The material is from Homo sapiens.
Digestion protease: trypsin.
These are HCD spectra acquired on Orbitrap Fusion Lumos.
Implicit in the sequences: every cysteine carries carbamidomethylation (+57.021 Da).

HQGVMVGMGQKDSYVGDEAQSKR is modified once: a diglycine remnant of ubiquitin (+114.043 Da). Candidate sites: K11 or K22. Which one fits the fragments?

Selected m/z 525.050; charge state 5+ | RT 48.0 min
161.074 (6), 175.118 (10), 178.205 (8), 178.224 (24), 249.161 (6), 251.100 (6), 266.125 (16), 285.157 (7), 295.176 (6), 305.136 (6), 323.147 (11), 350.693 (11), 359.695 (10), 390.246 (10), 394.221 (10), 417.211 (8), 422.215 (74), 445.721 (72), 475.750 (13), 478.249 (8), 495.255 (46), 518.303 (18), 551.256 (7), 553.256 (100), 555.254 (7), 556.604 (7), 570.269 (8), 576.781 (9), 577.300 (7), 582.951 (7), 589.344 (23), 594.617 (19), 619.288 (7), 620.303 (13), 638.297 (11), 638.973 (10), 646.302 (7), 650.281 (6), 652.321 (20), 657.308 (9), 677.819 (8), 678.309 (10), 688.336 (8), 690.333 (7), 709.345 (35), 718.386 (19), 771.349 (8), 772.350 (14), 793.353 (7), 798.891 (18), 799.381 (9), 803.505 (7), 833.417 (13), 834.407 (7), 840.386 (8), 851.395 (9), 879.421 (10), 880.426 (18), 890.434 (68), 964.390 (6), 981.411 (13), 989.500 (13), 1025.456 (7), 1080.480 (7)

What is seen for y8++ at 445.721, y9++ at 495.255 and y8+ at 890.434 fits K11 and does not fit K22. The peptide is HQGVMVGMGQK(+114.04)DSYVGDEAQSKR; the site is K11.

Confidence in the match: confident, 99%
What each peak is: 175.118 is y1+; 390.246 is y3+; 518.303 is y4+; 589.344 is y5+; 295.176 is y5++; 718.386 is y6+; 359.695 is y6++; 833.417 is y7+; 417.211 is y7++; 890.434 is y8+; 445.721 is y8++; 989.500 is y9+; 495.255 is y9++; 576.781 is y10++; 620.303 is y11++; 677.819 is y12++; 798.891 is y13++; 594.617 is y15+++; 638.297 is y16+++; 657.308 is y17+++; 690.333 is y18+++; 266.125 is b2+; 323.147 is b3+; 422.215 is b4+; 553.256 is b5+; 652.321 is b6+; 709.345 is b7+; 840.386 is b8+; 1025.456 is b10+; 678.309 is b18+++; 350.693 is y6-H2O++; 305.136 is b3-H2O+; 394.221 is a4+; 285.157 is int(QGV)